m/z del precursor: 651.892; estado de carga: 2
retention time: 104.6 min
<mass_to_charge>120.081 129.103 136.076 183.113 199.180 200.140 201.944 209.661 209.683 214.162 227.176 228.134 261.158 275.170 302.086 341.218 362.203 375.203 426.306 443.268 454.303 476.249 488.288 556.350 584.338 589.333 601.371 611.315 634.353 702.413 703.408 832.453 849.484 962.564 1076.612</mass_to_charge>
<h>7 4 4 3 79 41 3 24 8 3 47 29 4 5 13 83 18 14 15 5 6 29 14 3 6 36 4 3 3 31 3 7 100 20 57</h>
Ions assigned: 275.170 -> y2 | 362.203 -> y3 | 476.249 -> y4 | 589.333 -> y5 | 702.413 -> y6 | 849.484 -> y7 | 962.564 -> y8 | 1076.612 -> y9 | 227.176 -> b2 | 341.218 -> b3 | 454.303 -> b4 | 601.371 -> b5 | 129.103 -> y1-H2O | 832.453 -> y7-NH3 | 584.338 -> b5-NH3 | 199.180 -> a2 | 426.306 -> a4 | 200.140 -> internal LN-CO | 228.134 -> internal LN | 261.158 -> internal IF | 375.203 -> internal NIF | 488.288 -> internal LNIF | 120.081 -> F immonium
Putative peptide: LLNIFILNSQK (99%)
Molecular formula: C61H103N15O16
Calculated mass: 1301.7707 Da
Share of listed intensity explained: 90%
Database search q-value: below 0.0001
Order not shown by the fragments: Q10-K11

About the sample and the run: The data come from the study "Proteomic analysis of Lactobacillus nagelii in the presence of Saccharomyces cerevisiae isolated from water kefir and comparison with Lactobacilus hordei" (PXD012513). Conditions of this sample: organism: Liquorilactobacillus hordei; strain: TMW 1.1822; material: whole culture cells; treatment: none (single culture); time: 10 hour; medium: water kefir medium. Proteins were proteolysed with trypsin. Instrument used: Q Exactive HF. Fragmentation used: HCD.